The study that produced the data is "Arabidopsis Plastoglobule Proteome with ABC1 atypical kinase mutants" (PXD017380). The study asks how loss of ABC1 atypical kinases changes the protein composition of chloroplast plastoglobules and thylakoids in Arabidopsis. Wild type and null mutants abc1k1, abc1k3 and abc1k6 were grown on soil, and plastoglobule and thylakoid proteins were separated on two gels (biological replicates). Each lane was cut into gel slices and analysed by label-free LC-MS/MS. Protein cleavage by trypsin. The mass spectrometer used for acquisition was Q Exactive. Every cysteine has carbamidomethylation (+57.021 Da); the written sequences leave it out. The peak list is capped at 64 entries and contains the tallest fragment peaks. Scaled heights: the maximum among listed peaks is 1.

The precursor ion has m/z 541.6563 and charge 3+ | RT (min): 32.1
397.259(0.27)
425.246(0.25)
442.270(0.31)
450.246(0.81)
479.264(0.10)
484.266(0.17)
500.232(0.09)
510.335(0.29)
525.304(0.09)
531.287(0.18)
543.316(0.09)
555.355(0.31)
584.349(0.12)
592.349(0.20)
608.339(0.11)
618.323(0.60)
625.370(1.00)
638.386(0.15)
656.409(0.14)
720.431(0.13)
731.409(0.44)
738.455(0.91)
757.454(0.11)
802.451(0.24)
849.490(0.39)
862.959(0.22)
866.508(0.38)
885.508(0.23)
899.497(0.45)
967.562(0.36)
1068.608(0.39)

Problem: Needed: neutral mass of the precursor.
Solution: 1621.947 Da, the result of (m/z minus 1.00728) times 3.

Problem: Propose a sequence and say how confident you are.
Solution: AKEIITTQIDILHK
Posterior probability: 99%

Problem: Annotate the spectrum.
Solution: 397.259 y3 +LHK | 510.335 y4 +I | 625.370 y5 +D | 738.455 y6 +I | 866.508 y7 +Q | 967.562 y8 +T | 1068.608 y9 +T | 442.270 b4 | 555.355 b5 +I | 656.409 b6 +T | 757.454 b7 +T | 885.508 b8 +Q | 608.339 y5-NH3 | 720.431 y6-H2O | 849.490 y7-NH3 | 425.246 b4-NH3 | 638.386 b6-H2O | 479.264 int(DILH)

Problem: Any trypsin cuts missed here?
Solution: 1, C-terminal to K2.

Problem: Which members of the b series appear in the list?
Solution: b4, b5, b6, b7 and b8.